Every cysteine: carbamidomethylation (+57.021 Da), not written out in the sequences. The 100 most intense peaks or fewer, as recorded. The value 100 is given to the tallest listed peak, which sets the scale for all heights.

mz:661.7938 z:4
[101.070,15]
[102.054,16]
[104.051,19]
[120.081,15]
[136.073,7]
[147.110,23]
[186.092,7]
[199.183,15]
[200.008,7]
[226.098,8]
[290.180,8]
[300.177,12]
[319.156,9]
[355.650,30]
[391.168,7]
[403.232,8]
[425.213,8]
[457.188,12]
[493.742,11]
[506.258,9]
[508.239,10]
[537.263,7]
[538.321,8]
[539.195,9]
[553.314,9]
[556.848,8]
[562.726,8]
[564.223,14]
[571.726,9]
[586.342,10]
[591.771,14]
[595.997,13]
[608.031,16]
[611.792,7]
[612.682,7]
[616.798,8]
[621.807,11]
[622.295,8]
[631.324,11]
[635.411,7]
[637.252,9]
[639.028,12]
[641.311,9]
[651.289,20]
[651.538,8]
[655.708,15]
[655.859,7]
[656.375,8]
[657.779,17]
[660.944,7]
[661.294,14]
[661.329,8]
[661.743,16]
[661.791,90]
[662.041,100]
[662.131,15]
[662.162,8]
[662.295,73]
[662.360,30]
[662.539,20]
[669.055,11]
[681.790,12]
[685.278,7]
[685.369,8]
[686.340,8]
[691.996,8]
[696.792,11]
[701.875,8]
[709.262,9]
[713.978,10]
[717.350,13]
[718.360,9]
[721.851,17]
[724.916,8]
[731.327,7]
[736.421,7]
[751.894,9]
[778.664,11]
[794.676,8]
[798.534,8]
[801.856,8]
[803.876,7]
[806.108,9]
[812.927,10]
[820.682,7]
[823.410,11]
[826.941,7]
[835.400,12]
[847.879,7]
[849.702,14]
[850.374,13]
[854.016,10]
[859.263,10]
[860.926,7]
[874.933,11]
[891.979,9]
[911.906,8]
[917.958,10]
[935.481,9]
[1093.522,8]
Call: no reliable match

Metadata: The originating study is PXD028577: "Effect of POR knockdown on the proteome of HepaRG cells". Sample: Homo sapiens. The sample: strain: HepaRG; material: differentiated HepaRG cells. The digesting enzyme was trypsin. What were the spectra measured on? 6550 iFunnel Q-TOF LC/MS.